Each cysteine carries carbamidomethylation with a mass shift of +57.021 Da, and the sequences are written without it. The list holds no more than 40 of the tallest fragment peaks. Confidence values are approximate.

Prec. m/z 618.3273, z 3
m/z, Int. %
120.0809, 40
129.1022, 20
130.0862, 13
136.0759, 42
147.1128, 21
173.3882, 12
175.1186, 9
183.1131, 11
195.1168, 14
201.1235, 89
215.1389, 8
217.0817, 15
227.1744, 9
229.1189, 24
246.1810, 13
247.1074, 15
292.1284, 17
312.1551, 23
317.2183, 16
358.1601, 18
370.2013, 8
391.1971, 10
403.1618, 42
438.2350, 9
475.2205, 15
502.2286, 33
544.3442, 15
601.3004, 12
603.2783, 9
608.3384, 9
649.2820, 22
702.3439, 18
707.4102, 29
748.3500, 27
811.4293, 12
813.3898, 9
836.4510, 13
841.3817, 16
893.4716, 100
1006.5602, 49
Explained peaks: y8 = 893.4716 | a2 = 201.1235 | y9 = 1006.5602 | Imm-Y = 136.0759 | y6 = 707.4102 | b6 = 748.3500 | b2 = 229.1189 | b5 = 649.2820 | y1 = 147.1128 | y1-H2O = 129.1022 | b3 = 358.1601 | int. YQ = 292.1284 | y3 = 317.2183 | y5 = 544.3442 | y7 = 836.4510 | y2 = 246.1810 | y1-NH3 = 130.0862 | int. YQV = 391.1971 | y8-H2O(2+) = 438.2350
Peptide matches:
#1 DLT(+27.99)YQVVLGEYNLAVK (confidence 0.75)
Neutral mass: 1851.960 Da

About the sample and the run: Experimental condition: organism: human gut microbiota; material: fecal microbes (stool). Proteins were digested with trypsin. The fragmentation method was HCD, and the measurements were made on Orbitrap Fusion.